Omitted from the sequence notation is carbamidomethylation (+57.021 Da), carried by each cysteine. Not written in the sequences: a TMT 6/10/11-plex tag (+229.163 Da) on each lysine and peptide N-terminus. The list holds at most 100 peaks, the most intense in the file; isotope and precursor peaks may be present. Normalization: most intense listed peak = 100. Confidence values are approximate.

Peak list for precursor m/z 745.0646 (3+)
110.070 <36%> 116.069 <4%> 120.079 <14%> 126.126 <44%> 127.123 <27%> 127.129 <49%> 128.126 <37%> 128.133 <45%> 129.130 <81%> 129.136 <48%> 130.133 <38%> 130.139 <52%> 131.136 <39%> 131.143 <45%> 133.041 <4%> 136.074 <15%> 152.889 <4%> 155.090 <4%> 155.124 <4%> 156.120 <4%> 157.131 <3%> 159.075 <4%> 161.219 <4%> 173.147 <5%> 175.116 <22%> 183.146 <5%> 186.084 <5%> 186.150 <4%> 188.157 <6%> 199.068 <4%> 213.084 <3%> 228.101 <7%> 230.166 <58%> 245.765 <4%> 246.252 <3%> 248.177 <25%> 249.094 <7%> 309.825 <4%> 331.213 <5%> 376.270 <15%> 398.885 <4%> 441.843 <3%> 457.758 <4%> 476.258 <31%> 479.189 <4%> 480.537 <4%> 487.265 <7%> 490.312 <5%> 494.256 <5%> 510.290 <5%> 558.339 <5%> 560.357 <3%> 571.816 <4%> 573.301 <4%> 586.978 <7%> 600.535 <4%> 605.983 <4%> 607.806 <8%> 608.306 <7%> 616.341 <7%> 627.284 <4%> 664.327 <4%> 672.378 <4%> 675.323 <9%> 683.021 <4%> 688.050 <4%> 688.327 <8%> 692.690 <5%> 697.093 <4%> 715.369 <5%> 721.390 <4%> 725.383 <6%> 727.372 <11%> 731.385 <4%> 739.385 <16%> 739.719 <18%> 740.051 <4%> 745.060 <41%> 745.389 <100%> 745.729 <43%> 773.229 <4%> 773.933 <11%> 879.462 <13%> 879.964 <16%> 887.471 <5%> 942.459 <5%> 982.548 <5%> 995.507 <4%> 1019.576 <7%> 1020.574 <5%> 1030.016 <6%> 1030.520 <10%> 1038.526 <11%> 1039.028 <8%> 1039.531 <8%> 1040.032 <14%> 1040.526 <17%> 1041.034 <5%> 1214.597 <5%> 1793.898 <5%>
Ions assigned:
| m/z | ion |
|---|---|
| 175.116 | y1 +R |
| 476.258 | y4 +GMI |
| 1019.576 | y7 +KAD |
| 510.290 | y7++ |
| 487.265 | b3 +AGE |
| 715.369 | b5 +VE |
| 1214.597 | b9 |
| 607.806 | b9++ |
| 879.462 | b12++ +KAD |
| 739.385 | precursor-NH3+++ |
| 745.060 | precursor+++ |
| 230.166 | intact tag |
| 126.126 | reporter |
| 127.123 | reporter |
| 127.129 | reporter |
| 128.126 | reporter |
| 128.133 | reporter |
| 129.130 | reporter |
| 129.136 | reporter |
| 130.133 | reporter |
| 130.139 | reporter |
| 131.136 | reporter |
| 131.143 | reporter |
| 608.306 | b9++ isotope |
| 739.719 | precursor-NH3+++ isotope |
| 740.051 | precursor-NH3+++ 2nd isotope |
| 745.389 | precursor+++ isotope |
| 745.729 | precursor+++ 2nd isotope |
| 879.964 | b12++ isotope |
| 1020.574 | y7 isotope |
Best match: AGEVERDLDKADGMIR
Confidence in the match: 0.90
Mods: only the fixed ones
Mass error: -9.8 ppm
Matched intensity: 67%
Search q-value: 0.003
Protein: Plectin (Plec, Q9QXS1)
Protein positions: 583-598

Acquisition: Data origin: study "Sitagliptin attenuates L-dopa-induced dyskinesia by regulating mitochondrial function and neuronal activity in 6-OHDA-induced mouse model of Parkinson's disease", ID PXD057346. The material is from Mus musculus. Conditions of this sample: run type: fraction series; material: striatum; mixed conditions: vehicle + L-dopa and sitagliptin + L-dopa; fraction: fraction 07. Digestion of the proteins employed trypsin. Acquisition details: instrument Orbitrap Exploris 240, fragmentation HCD.